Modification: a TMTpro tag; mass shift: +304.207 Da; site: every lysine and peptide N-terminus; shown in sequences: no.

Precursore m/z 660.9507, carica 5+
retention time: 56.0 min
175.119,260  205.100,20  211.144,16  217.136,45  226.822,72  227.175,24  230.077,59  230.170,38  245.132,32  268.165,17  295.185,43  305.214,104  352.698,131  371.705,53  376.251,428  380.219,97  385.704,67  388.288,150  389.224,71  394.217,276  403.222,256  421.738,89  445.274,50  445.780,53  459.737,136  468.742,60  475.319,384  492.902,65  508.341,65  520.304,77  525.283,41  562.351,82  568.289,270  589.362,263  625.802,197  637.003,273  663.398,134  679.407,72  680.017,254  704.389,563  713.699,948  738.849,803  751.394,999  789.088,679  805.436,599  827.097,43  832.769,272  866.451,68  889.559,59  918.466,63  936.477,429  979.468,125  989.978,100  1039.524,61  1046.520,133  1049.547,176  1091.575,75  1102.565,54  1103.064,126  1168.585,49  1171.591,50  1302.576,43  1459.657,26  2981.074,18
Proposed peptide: AVNDTMLLTEKPEDRPQHQQADR, probability 99%
Modifications: only the fixed ones
Elemental formula: C127[13C]14H232N38[15N]4O46S
Calculated mass: 3299.7178 Da
Matched intensity: 74%
Bonds covered: 15 of 22
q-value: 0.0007
Measured neutral mass: 3299.717 Da
Residues whose order the peaks leave open: P12-E13, P16-D22
Annotation: 175.119 y1, 217.136 internal ML-CO, 227.175 internal LL, 230.077 internal ND, 245.132 internal ML, 305.214 cleaved tag, 376.251 b1, 475.319 b2, 492.902 y12+++, 562.351 internal EK, 568.289 y9++, 589.362 b3, 625.802 y10++, 637.003 y13+++, 663.398 internal TEK, 680.017 y14+++, 704.389 b4, 713.699 y15+++, 738.849 y12++, 751.394 y16+++, 789.088 y17+++, 805.436 b5, 832.769 y18+++, 866.451 y19+++, 918.466 b6-H2O, 936.477 b6, 979.468 y8, 1459.657 y12-NH3

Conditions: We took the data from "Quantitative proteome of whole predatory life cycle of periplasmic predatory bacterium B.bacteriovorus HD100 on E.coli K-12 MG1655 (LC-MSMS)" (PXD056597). The sample was sourced from Bdellovibrio bacteriovorus HD100. The peptides result from digestion with trypsin. The experiment used Orbitrap Fusion Lumos as its mass spectrometer.